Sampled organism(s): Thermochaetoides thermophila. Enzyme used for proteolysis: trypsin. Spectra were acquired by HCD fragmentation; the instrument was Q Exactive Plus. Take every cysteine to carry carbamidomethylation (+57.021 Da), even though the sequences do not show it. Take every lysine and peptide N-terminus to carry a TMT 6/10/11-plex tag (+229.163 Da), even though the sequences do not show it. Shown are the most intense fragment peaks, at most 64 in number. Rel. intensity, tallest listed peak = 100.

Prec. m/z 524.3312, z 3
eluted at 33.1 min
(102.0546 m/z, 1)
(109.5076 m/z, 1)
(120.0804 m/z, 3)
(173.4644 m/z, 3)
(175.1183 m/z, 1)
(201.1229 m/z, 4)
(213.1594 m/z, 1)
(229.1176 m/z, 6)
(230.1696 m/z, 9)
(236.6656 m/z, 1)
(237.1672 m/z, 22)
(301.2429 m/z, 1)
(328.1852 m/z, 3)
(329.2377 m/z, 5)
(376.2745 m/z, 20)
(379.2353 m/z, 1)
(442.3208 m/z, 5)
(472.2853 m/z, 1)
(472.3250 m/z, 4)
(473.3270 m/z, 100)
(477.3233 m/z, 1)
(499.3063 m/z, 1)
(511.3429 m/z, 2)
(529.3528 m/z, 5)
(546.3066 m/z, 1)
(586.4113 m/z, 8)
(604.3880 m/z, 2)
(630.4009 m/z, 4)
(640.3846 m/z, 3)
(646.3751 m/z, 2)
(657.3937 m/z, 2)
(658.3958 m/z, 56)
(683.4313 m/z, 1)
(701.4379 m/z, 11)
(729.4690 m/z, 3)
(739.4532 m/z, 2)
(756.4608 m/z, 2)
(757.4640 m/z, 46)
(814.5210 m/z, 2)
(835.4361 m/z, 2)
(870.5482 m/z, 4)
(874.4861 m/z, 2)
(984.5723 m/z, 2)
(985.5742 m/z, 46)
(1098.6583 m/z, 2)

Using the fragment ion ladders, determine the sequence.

Precursor m/z 524.3312, charge 3+, neutral mass 1569.972 Da.

y ladder from the C-terminus, baseline water + proton = 19.018:
y1 376.2745: +357.2567 = K(+229.16)
y2 473.3270: +97.0525 = P
y3 586.4113: +113.0843 = L/I
y4 701.4379: +115.0266 = D
y5 814.5210: +113.0831 = L/I
What remains between the final y ion and the whole peptide (MH+)? 756.46 = a gap, not read here

b-ion ladder, read starting at the N-terminus, from a single proton (1.007):
b1 329.2377: +328.2304 = V with the terminal +229.16
b2 442.3208: +113.0831 = L/I
b3 529.3528: +87.0320 = S
b4 658.3958: +129.0430 = E
b5 757.4640: +99.0682 = V
b6 870.5482: +113.0842 = L/I
b7 985.5742: +115.0260 = D
b8 1098.6583: +113.0841 = L/I
What remains between the final b ion and the whole peptide (MH+, less water)? 454.31 = maybe K(+229.16) + P; order not shown

The matching sequence is VLSEVLDLPK, which has a calculated mass of 1569.975 Da. The steps do not tell L from I, so the letters chosen there are not shown by the ladders.

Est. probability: 0.99
Annotation: {"y1": 376.2745, "y2": 473.3270, "y2^2": 237.1672, "y3": 586.4113, "y4": 701.4379, "y5": 814.5210, "b1": 329.2377, "b2": 442.3208, "b3": 529.3528, "b4": 658.3958, "b5": 757.4640, "b6": 870.5482, "b7": 985.5742, "b8": 1098.6583, "y4-18": 683.4313, "b3-18": 511.3429, "b4-18": 640.3846, "b5-18": 739.4532, "a1": 301.2429, "a4": 630.4009, "a5": 729.4690, "internal-LS": 201.1229, "internal-VL": 213.1594, "internal-EV": 229.1176, "internal-VLD": 328.1852, "imm. E": 102.0546, "whole tag": 230.1696}